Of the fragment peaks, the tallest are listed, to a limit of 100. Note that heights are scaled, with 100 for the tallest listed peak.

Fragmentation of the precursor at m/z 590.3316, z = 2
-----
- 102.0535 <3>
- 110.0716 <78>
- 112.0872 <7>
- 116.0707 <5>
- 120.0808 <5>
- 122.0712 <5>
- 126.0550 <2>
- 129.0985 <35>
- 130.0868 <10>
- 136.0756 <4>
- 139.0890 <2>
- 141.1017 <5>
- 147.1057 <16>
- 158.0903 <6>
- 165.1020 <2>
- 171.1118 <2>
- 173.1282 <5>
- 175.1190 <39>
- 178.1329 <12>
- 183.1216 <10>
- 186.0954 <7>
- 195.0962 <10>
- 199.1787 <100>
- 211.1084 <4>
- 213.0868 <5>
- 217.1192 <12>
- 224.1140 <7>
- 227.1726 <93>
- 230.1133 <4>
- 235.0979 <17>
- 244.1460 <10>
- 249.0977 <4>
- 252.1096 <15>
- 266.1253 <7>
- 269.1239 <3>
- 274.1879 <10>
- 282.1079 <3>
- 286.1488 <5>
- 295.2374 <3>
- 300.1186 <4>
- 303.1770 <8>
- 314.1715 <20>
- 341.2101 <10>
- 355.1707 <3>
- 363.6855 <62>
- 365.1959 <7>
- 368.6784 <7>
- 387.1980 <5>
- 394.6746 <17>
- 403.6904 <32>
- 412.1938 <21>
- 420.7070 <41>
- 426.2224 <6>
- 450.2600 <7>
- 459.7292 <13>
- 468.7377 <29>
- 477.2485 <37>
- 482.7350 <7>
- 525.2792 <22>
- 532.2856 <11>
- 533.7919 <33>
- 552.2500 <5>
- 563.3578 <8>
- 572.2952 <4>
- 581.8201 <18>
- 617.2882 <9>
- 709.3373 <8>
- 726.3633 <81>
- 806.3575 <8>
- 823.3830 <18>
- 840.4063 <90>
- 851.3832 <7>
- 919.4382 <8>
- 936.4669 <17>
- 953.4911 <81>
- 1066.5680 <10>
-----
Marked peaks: 175.12: y1, 303.18: y2, 532.29: y4, 726.36: y6, 363.69: y6 2+, 840.41: y7, 420.71: y7 2+, 953.49: y8, 477.25: y8 2+, 1066.57: y9, 533.79: y9 2+, 227.17: b2, 158.09: y1-NH3, 286.15: y2-NH3, 387.20: y3-NH3, 709.34: y6-NH3, 355.17: y6-NH3 2+, 823.38: y7-NH3, 412.19: y7-NH3 2+, 936.47: y8-NH3, 468.74: y8-NH3 2+, 525.28: y9-NH3 2+, 199.18: a2, 581.82: p-NH3 2+, 224.11: int NH-CO, 230.11: int QT, 252.11: int NH, 365.20: int LNH, 110.07: immonium H, 112.09: immonium R-NH3
Likeliest peptide: ILLNHGQTQR, near certain, 99%
PTMs: none; Elemental formula: C50H86N18O15; Calculated mass: 1178.6520 Da; Explained intensity: 71%; Order not fixed by the main ion series: H5-G6, Q7-T8

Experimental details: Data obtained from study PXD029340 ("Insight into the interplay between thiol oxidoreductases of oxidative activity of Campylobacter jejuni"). Taxonomy: Campylobacter jejuni subsp. jejuni 81116. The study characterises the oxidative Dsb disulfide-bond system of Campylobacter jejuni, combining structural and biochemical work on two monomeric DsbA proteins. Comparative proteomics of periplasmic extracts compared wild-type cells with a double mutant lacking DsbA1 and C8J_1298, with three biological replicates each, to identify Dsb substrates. Experimental condition: strain: 81116; genome: CP000814; material: cells; extract: periplasmic proteins (osmotic shock, TCA precipitation); medium: BHI with 5% fetal bovine serum; time: 16-18 h; setting: microaerobic, 37 °C. Cleaved with trypsin. The mass spectrometer was Q Exactive.